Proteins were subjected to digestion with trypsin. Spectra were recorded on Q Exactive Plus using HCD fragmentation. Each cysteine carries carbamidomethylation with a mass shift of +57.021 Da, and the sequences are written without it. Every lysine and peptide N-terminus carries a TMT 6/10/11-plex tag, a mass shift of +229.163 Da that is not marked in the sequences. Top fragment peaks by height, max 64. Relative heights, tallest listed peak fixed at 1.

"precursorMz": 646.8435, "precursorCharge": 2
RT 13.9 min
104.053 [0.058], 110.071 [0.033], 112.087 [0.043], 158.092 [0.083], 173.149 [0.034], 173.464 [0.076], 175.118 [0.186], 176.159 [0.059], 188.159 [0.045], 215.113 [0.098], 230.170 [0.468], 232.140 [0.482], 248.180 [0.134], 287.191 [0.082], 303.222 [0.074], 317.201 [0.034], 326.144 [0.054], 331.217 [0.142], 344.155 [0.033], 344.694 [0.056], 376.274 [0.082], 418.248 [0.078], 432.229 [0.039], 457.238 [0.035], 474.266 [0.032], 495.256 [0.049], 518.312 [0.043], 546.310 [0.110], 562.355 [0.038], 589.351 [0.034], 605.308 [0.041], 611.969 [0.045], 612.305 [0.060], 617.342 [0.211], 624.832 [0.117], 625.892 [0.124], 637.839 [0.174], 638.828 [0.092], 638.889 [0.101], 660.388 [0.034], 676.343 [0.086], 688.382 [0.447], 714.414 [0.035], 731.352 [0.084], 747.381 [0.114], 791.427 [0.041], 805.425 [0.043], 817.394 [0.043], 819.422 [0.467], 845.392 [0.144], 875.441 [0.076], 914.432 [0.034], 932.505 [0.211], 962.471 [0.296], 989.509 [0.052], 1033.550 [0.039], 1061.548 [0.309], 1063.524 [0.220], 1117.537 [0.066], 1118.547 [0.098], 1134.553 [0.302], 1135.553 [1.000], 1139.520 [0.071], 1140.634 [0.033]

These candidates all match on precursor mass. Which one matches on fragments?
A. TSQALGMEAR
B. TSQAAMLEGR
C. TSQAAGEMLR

The answer is B, TSQAAMLEGR. Matching b and y ions: 9 for A, 16 for B and 11 for C.

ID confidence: 99%
Interpreted peaks: {"y2": 232.14, "whole tag": 230.17, "b6": 819.42, "b5": 688.38, "b8": 1061.55, "y9": 962.47, "b7": 932.51, "b4": 617.34, "y1": 175.12, "precursor-18^2": 637.84, "b1": 331.22, "y7": 747.38, "b3": 546.31, "y2-17": 215.11, "y6": 676.34, "y1-17": 158.09, "b2": 418.25, "y8": 875.44, "a1": 303.22, "immonium M": 104.05, "immonium R-17": 112.09, "a3": 518.31, "a6": 791.43, "y5": 605.31, "a8": 1033.55, "y4-17": 457.24, "a4": 589.35, "a5": 660.39, "y3-17": 344.16, "y4": 474.27}